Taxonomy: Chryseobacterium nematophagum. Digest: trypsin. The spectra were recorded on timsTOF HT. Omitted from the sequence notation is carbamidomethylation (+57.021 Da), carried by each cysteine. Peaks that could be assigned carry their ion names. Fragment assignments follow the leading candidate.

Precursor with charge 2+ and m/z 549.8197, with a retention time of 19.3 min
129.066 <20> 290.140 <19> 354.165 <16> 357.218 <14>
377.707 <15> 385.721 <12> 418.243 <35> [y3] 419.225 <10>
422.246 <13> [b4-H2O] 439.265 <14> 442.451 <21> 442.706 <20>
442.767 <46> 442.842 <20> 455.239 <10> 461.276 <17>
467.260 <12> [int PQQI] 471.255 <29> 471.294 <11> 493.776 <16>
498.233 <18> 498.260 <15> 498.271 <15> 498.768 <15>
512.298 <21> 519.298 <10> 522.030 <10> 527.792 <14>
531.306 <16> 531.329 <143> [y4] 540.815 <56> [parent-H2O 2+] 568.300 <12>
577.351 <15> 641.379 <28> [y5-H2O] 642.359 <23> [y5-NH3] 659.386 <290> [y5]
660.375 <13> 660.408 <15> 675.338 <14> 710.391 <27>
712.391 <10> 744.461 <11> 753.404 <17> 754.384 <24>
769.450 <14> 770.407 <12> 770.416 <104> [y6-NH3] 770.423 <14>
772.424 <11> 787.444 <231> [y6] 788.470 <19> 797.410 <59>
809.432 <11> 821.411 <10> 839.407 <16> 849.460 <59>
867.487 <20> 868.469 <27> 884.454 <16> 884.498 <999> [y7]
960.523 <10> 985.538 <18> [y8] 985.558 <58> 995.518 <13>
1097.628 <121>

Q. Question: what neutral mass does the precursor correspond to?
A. 1097.625 Da; that is (m/z − 1.00728) times 2.

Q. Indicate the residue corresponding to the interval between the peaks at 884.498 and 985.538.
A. The gap comes to 101.040. The residue that fits is threonine (T), residue mass 101.048.

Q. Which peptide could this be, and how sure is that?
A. LTPQQIKDR 99%

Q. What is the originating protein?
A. Gliding motility protein GldN (gldN, A0A3M7LAE5), residues 125 to 133.

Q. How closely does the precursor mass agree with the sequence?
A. Calculated m/z 549.8169 implies an error of +5.0 ppm.

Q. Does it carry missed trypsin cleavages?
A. 1, located after K7.